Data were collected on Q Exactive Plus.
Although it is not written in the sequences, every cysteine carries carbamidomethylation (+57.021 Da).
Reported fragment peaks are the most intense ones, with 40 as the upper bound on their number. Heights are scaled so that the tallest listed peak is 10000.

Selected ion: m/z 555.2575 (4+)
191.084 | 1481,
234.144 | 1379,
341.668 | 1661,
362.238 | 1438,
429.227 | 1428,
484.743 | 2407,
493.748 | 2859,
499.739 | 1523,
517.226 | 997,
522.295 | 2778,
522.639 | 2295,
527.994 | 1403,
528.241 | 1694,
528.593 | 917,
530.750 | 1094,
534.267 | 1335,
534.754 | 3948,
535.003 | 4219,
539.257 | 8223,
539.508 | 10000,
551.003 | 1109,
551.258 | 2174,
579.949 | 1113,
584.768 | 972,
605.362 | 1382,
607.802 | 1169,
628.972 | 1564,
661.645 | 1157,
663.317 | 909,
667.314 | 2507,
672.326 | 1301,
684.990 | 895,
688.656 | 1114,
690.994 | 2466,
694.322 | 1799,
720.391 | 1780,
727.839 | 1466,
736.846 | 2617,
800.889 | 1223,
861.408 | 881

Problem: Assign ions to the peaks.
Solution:
* 234.144 = y2
* 362.238 = y3
* 605.362 = y5
* 720.391 = y6
* 429.227 = y7++
* 493.748 = y8++
* 551.258 = y9++
* 607.802 = y10++
* 672.326 = y11++
* 736.846 = y12++
* 800.889 = y13++
* 534.267 = y13+++
* 579.949 = y14+++
* 628.972 = y15+++
* 667.314 = y16+++
* 690.994 = y17+++
* 484.743 = y8-H2O++
* 663.317 = y11-H2O++
* 727.839 = y12-H2O++
* 191.084 = a2
* 539.257 = prec-CH4SO++++
* 551.003 = prec-NH3++++
* 539.508 = prec-CH4SO++++ isotope

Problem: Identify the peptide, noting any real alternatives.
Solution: M[Oxidation]ADFHKEELDEHDKDKSK
ID confidence: 0.98

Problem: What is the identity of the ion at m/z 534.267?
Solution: Ion y13+++ is the peak at m/z 534.267: the last 13 residues (KEELDEHDKDKSK), charge 3+.

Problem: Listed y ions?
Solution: y2, y3, y5, y6, y7, y8, y9, y10, y11, y12, y13, y14, y15, y16 and y17.

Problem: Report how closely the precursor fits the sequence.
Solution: Referenced to the computed m/z of 555.2575, the error is 0.0 ppm.

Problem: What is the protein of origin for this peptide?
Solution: Thyroid hormone receptor-associated protein 3 (Thrap3, Q569Z6), residues 419 to 436.